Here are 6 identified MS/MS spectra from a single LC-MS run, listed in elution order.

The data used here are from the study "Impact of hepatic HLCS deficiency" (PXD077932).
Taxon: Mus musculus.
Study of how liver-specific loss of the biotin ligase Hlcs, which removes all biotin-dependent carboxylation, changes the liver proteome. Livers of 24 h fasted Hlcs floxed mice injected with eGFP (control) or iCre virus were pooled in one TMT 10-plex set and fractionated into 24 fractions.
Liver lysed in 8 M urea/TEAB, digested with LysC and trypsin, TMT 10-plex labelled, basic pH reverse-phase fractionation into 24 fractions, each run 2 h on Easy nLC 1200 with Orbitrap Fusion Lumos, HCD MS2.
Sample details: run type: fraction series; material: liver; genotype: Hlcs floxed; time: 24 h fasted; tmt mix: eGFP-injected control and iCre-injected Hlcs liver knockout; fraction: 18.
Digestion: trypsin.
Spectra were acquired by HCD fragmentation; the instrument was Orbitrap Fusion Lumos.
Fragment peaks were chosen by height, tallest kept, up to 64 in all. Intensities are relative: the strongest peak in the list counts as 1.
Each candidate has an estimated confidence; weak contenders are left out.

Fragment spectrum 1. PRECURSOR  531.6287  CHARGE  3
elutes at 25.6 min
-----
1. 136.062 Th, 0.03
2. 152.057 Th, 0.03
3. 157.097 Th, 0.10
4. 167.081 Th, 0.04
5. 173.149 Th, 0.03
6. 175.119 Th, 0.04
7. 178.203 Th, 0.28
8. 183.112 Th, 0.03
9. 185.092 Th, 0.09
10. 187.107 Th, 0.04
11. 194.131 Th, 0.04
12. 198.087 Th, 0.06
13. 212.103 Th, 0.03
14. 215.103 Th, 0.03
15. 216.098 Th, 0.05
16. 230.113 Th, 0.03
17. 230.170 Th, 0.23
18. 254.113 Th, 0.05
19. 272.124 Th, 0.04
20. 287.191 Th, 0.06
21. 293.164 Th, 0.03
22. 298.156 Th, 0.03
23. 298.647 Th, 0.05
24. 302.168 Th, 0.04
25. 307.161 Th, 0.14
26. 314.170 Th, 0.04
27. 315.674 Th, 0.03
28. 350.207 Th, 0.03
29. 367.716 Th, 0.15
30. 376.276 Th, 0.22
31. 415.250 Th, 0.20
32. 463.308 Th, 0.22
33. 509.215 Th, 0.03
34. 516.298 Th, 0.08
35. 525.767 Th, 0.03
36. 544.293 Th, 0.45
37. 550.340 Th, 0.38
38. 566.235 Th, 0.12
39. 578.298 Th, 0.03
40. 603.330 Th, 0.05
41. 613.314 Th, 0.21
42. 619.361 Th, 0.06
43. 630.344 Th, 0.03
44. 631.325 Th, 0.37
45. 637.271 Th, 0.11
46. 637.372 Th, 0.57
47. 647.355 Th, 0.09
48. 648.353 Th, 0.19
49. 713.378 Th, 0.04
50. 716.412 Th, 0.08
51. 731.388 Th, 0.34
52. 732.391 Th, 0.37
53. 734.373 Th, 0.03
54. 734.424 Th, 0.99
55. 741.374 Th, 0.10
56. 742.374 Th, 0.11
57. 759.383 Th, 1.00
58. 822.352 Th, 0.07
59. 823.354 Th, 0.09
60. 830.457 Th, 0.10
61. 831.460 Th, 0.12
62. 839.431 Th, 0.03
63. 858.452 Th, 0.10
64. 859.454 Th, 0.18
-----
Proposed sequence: (tmt)-GQESQVPSSSK(tmt) isolated at M+1
Estimated probability: 99%
Annotation: 157.097 internal PS-CO | 167.081 internal PS-H2O | 185.092 internal PS | 198.087 internal SQ-H2O | 216.098 internal SQ | 230.170 intact tag | 254.113 internal PSS-H2O | 272.124 internal PSS | 287.191 b1 | 367.716 y5++ | 376.276 y1 | 415.250 b2 | 463.308 y2 | 516.298 a3 | 544.293 b3 | 550.340 y3 | 603.330 a4 | 613.314 b4-H2O | 619.361 y4-H2O | 631.325 b4 | 637.372 y4 | 716.412 y5-H2O | 731.388 a5 | 732.391 a5 isotope | 734.424 y5 | 741.374 b5-H2O | 742.374 b5-H2O isotope | 759.383 b5 | 830.457 a6 | 831.460 a6 isotope | 858.452 b6 | 859.454 b6 isotope

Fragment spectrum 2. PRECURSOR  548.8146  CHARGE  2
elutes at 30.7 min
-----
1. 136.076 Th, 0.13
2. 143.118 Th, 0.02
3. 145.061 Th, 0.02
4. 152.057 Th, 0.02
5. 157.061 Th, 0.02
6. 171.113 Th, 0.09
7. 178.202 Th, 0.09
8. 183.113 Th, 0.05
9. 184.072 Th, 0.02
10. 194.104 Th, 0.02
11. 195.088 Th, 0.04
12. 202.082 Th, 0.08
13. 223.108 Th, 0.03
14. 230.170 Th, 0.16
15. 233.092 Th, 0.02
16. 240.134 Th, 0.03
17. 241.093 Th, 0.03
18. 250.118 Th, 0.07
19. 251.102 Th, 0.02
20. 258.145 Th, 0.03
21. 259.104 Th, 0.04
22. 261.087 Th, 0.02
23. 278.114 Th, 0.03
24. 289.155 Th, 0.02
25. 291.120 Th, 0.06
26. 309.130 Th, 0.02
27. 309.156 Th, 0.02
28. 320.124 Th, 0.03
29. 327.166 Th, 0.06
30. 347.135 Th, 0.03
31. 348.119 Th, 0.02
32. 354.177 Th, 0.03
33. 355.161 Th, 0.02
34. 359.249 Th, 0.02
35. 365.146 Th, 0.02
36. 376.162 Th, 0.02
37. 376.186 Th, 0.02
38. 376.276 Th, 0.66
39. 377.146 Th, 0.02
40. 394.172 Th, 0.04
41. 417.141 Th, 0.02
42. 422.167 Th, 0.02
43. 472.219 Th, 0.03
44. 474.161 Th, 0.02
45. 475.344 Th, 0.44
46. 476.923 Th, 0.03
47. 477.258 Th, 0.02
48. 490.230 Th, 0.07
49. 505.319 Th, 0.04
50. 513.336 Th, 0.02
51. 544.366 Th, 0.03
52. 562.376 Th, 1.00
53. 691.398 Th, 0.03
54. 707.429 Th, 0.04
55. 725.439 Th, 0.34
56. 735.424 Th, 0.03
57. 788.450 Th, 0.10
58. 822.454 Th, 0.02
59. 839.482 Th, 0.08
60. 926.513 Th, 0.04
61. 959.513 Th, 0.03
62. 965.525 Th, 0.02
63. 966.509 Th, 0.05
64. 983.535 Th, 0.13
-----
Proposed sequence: IGSNYSVK(tmt)
Estimated probability: 99%
Annotation: 136.076 Y immonium | 143.118 a2 | 145.061 internal GS | 171.113 b2 | 184.072 internal SN-H2O | 202.082 internal SN | 223.108 internal YS-CO | 230.170 intact tag | 233.092 internal YS-H2O | 240.134 b3-H2O | 241.093 internal GSN-H2O | 250.118 internal NY-CO | 251.102 internal YS | 258.145 b3 | 259.104 internal GSN | 278.114 internal NY | 347.135 internal SNY-H2O | 354.177 b4-H2O | 355.161 b4-NH3 | 359.249 y1-NH3 | 365.146 internal SNY | 376.276 y1 | 422.167 internal GSNY | 475.344 y2 | 544.366 y3-H2O | 562.376 y3 | 707.429 y4-H2O | 725.439 y4 | 822.454 y5-NH3 | 839.482 y5 | 926.513 y6 | 965.525 y7-H2O | 966.509 y7-NH3 | 983.535 y7

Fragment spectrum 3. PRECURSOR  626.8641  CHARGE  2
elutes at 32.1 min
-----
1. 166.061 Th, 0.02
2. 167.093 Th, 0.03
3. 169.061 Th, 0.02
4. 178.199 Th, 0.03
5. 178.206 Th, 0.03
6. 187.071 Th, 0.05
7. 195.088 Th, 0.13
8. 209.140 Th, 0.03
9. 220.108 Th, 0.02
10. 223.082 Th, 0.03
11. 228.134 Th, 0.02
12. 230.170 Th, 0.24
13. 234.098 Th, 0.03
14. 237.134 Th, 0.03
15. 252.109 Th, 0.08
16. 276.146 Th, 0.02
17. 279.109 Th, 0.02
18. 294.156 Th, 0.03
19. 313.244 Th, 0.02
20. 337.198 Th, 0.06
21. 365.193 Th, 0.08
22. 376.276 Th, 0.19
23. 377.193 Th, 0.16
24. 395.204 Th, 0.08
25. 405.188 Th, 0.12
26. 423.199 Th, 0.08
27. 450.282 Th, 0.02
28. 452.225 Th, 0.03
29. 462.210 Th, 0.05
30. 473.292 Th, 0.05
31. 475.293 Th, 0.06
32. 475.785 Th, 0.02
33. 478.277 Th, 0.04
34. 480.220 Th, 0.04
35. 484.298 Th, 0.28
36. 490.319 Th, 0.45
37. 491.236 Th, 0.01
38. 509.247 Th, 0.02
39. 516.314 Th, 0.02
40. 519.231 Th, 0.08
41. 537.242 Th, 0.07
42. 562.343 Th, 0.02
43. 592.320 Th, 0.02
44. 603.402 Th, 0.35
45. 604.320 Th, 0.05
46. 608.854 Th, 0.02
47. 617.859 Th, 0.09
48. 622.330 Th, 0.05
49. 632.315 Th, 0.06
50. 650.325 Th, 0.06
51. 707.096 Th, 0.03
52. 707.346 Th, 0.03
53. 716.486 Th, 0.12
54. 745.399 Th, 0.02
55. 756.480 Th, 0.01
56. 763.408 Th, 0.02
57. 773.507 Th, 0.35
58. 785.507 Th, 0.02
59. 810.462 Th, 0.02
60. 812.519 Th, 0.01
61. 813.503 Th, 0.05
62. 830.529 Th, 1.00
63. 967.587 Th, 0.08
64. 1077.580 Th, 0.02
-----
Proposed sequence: EGVHGGLINK(tmt)
Estimated probability: 99%
Annotation: 167.093 internal HG-CO | 169.061 b2-H2O | 187.071 b2 | 195.088 internal HG | 209.140 internal VH-CO | 228.134 internal IN | 230.170 intact tag | 237.134 internal VH | 252.109 internal HGG | 294.156 internal GVH | 365.193 internal HGGL | 376.276 y1 | 395.204 a4 | 405.188 b4-H2O | 423.199 b4 | 452.225 a5 | 462.210 b5-H2O | 473.292 y2-NH3 | 475.785 y7-NH3++ | 480.220 b5 | 484.298 y7++ | 490.319 y2 | 509.247 a6 | 519.231 b6-H2O | 537.242 b6 | 562.343 y9++ | 603.402 y3 | 617.859 precursor-H2O++ | 622.330 a7 | 632.315 b7-H2O | 650.325 b7 | 716.486 y4 | 745.399 b8-H2O | 756.480 y5-NH3 | 763.408 b8 | 773.507 y5 | 813.503 y6-NH3 | 830.529 y6 | 967.587 y7

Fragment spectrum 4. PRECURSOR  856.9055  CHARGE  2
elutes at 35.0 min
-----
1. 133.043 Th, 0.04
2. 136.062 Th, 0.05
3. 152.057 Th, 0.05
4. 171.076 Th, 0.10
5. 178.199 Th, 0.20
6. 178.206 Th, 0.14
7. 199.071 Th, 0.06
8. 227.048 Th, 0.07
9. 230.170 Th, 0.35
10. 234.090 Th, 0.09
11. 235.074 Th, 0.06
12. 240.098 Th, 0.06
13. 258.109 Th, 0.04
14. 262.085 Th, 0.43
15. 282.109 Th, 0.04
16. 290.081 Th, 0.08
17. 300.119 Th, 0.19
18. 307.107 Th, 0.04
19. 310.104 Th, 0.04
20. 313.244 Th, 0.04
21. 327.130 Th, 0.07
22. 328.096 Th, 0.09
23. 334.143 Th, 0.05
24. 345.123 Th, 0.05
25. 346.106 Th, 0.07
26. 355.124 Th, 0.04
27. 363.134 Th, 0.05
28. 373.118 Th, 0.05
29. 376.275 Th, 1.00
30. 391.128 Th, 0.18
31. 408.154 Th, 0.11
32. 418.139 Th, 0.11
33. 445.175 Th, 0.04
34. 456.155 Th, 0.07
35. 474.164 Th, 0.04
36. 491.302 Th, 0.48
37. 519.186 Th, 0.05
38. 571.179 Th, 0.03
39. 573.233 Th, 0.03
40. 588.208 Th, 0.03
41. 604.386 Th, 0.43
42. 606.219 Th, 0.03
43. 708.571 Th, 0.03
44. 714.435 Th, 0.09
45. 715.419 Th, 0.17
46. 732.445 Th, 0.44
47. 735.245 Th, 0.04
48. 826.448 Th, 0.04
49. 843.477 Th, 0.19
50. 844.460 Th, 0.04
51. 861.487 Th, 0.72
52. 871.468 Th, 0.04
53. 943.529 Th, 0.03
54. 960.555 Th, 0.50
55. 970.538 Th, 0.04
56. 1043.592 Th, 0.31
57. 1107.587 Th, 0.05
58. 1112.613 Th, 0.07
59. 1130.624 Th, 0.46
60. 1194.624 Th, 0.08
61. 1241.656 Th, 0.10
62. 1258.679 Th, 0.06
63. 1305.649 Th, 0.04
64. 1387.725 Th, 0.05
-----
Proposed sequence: TC(cam)EQSM(ox)VEQLDK(tmt)
Estimated probability: 99%
Annotation: 133.043 C(cam) immonium | 230.170 intact tag | 234.090 a2 | 235.074 internal SM(ox) | 240.098 internal EQ-H2O | 258.109 internal EQ | 262.085 b2 | 290.081 internal C(cam)E | 334.143 internal SM(ox)V | 363.134 a3 | 373.118 b3-H2O | 376.275 y1 | 391.128 b3 | 418.139 internal C(cam)EQ | 491.302 y2 | 519.186 b4 | 588.208 b5-H2O | 604.386 y3 | 606.219 b5 | 714.435 y4-H2O | 715.419 y4-NH3 | 732.445 y4 | 735.245 b6-H2O | 843.477 y5-H2O | 844.460 y5-NH3 | 861.487 y5 | 943.529 y6-NH3 | 960.555 y6 | 1043.592 y7-CH4SO | 1107.587 y7 | 1130.624 y8-CH4SO | 1194.624 y8 | 1258.679 y9-CH4SO | 1305.649 y9-NH3 | 1387.725 y10-CH4SO

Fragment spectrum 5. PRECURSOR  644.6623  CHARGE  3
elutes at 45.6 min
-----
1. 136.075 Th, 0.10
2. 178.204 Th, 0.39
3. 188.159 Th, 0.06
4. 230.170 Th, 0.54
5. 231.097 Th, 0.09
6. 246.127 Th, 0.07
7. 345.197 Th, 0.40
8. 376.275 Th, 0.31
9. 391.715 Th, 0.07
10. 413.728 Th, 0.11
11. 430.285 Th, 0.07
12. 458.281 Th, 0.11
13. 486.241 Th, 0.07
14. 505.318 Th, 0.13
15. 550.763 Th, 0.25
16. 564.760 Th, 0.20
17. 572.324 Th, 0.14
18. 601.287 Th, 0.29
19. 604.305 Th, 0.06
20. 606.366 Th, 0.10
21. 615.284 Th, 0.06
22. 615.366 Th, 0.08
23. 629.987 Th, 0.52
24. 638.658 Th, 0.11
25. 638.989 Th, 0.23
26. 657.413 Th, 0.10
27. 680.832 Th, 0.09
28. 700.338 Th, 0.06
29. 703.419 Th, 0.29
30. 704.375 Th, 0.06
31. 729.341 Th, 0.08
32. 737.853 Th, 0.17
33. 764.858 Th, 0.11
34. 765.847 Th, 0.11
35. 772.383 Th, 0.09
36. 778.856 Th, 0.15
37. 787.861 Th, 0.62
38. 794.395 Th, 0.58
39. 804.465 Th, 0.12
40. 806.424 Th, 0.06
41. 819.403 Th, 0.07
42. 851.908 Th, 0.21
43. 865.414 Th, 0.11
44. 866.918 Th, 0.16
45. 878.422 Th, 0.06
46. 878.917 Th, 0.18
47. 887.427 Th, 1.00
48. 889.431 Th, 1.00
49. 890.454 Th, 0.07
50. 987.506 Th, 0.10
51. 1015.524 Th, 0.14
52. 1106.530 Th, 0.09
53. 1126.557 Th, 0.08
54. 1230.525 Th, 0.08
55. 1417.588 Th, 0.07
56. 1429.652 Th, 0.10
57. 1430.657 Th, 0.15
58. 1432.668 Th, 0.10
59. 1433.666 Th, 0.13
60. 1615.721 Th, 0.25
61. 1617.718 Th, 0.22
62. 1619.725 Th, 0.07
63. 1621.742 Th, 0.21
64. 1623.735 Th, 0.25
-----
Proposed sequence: (tmt)-DINAYNGETPTEK(tmt) with a sodium ion in place of a proton (+21.982 Da) (unlocalised)
Estimated probability: 90%
Annotation: 136.075 Y immonium | 230.170 intact tag | 345.197 b1 | 376.275 y1 | 430.285 a2 | 458.281 b2 | 505.318 y2 | 572.324 b3 | 606.366 y3 | 638.658 precursor-H2O+++ | 638.989 precursor-NH3+++ | 680.832 y10++ | 703.419 y4 | 729.341 y11-NH3++ | 737.853 y11++ | 794.395 y12++ | 804.465 y5 | 806.424 b5 | 1126.557 y8

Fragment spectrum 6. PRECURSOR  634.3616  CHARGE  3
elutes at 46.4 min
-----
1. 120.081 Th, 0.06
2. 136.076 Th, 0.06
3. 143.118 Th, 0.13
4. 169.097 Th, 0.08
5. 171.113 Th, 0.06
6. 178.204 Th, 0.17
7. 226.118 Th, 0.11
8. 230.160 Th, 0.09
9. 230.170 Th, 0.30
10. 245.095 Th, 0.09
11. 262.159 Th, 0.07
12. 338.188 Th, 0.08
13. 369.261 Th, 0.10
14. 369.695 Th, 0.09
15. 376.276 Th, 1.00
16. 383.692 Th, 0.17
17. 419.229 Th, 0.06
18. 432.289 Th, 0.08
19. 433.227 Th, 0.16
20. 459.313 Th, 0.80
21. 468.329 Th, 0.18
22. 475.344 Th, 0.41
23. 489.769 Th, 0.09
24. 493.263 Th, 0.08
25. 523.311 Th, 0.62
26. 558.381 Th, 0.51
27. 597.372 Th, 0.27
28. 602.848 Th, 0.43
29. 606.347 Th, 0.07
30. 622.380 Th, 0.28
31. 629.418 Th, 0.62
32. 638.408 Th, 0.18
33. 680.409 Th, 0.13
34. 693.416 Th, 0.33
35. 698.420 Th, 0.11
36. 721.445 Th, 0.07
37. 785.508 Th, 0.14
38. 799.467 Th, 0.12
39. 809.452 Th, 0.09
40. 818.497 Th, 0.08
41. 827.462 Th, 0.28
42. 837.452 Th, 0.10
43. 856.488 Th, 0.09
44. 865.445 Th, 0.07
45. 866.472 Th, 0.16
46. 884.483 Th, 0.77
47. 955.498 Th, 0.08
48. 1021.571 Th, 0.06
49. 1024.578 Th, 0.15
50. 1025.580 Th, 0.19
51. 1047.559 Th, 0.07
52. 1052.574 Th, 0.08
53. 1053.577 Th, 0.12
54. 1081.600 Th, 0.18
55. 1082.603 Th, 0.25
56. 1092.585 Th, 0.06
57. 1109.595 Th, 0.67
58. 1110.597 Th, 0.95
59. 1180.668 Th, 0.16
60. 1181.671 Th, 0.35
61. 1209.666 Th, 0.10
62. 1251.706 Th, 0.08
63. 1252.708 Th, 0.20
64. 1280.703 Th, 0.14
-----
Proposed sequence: RVLVETEGPAGVAVM(ox)K(tmt)
Estimated probability: 99%
Annotation: 120.081 b2-NH3++ | 226.118 internal GPA | 230.160 y2-CH4SO++ | 230.170 intact tag | 262.159 y2++ | 369.261 b3 | 376.276 y1 | 459.313 y2-CH4SO | 468.329 b4 | 523.311 y2 | 558.381 y3-CH4SO | 597.372 b5 | 622.380 y3 | 629.418 y4-CH4SO | 680.409 b6-H2O | 693.416 y4 | 698.420 b6 | 785.508 y6-CH4SO | 799.467 a7 | 809.452 b7-H2O | 827.462 b7 | 856.488 a8 | 866.472 b8-H2O | 884.483 b8 | 1024.578 a10 | 1052.574 b10 | 1081.600 a11 | 1109.595 b11